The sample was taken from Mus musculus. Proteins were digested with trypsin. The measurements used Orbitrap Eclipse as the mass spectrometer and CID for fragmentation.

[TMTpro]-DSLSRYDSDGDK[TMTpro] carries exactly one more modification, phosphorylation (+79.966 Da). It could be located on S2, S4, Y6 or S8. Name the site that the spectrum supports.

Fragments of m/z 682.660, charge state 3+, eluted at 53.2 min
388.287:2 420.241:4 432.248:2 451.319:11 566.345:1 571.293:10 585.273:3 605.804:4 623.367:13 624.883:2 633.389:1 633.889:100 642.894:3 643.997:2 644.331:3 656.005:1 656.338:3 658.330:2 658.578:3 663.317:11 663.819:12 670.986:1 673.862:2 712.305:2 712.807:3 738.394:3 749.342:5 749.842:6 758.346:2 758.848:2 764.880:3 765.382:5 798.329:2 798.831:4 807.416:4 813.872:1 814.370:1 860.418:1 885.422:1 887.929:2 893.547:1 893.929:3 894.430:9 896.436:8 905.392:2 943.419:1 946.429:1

For b(7)^2 at 571.293 and y(5) at 905.392, S8 gives a match and placement on Y6 gives none. b(5)^2 at 432.248, b(7)^2 at 571.293 and y(5) at 905.392 can be matched with the modification on S8, but not with it on S4. The site that agrees with b(5)^2 at 432.248, b(7)^2 at 571.293 and y(5) at 905.392 is S8 and not S2. The modification is assigned to S8: [TMTpro]-DSLSRYDS[Phospho]DGDK[TMTpro].

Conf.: 99%
Fragment ions:
451.319 → y(1) +K[TMTpro]
566.345 → y(2) +D
623.367 → y(3) +G
738.394 → y(4) +D
905.392 → y(5) +S[Phospho]
813.872 → y(11)^2
420.241 → b(1) +[TMTpro]-D
432.248 → b(5)^2
571.293 → b(7)^2 +YD
712.305 → b(9)^2 +S[Phospho]D
798.329 → b(11)^2 +GD
807.416 → y(5)-H3PO4
764.880 → y(11)-H3PO4^2
605.804 → b(8)-H3PO4^2
663.317 → b(9)-H3PO4^2
749.342 → b(11)-H3PO4^2
663.819 → b(9)-H3PO4^2 iso1
712.807 → b(9)^2 iso1
749.842 → b(11)-H3PO4^2 iso1
765.382 → y(11)-H3PO4^2 iso1
798.831 → b(11)^2 iso1
814.370 → y(11)^2 iso1